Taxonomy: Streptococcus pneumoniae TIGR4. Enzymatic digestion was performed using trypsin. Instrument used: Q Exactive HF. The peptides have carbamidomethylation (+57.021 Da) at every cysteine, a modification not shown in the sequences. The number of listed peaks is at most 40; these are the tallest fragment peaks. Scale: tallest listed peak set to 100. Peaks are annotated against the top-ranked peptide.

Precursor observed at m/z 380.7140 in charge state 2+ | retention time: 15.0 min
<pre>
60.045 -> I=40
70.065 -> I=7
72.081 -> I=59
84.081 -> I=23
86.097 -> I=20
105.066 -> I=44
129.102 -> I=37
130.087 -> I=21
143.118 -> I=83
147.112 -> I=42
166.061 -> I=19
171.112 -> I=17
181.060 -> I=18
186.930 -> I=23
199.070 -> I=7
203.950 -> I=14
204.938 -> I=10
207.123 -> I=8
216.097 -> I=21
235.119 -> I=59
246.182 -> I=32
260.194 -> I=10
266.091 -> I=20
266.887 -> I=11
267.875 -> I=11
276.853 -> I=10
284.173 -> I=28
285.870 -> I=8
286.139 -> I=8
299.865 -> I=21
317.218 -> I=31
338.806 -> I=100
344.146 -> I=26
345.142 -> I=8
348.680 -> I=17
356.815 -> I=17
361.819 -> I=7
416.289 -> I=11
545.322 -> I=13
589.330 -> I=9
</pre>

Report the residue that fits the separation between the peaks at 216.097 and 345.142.
The gap comes to 129.045. The residue that fits is glutamate (E), residue mass 129.043.

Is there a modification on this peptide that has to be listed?
No reportable modification.

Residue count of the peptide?
Residues: 7.

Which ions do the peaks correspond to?
m/z 147.112: y1
m/z 260.194: y2
m/z 317.218: y3
m/z 416.289: y4
m/z 545.322: y5
m/z 216.097: b2
m/z 345.142: b3
m/z 129.102: y1-H2O
m/z 130.087: y1-NH3
m/z 199.070: b2-NH3
m/z 60.045: a1
m/z 286.139: internal EVG
m/z 72.081: immonium V
m/z 84.081: immonium K-NH3
m/z 86.097: immonium L/I

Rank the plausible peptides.
SQEVGLK
Conf.: very high

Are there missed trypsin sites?
No missed sites.

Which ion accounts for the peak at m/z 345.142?
That peak, m/z 345.142, is b3: the first 3 residues (SQE), charge 1+.

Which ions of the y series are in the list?
y1, y2, y3, y4 and y5.